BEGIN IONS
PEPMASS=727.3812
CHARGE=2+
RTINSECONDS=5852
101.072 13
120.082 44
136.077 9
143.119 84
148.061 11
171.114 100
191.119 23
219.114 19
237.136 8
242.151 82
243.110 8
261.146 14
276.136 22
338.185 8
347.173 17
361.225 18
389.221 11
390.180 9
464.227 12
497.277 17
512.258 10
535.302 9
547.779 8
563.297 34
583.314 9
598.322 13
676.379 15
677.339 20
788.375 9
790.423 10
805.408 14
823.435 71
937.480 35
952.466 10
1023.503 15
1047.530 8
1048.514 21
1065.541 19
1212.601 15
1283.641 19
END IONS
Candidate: AVAFQNPQTHVIE [confident]
Chemical formula: C65H100N18O20
Error: +8.1 ppm
Matched intensity: 87%
Protein match: Cytochrome b-c1 complex subunit 2, mitochondrial (UQCRC2, P22695)
Organism: Homo sapiens
Peak assignments:
101.072 imm. Q
120.082 imm. F
143.119 a2
148.061 y1
171.114 b2
191.119 internal AF-CO
219.114 internal AF
237.136 internal HV
242.151 b3
243.110 internal QN
261.146 y2
276.136 internal FQ
338.185 internal THV
347.173 internal AFQ
361.225 a4
389.221 b4
390.180 internal FQN
464.227 internal PQTH
497.277 y4
547.779 b10 2+
563.297 internal PQTHV
598.322 y5
676.379 internal PQTHVI
823.435 y7
937.480 y8
1047.530 y9-H2O
1048.514 y9-NH3
1065.541 y9
1212.601 y10
1283.641 y11

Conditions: Material from Homo sapiens was analysed. Peptide fragmentation: HCD.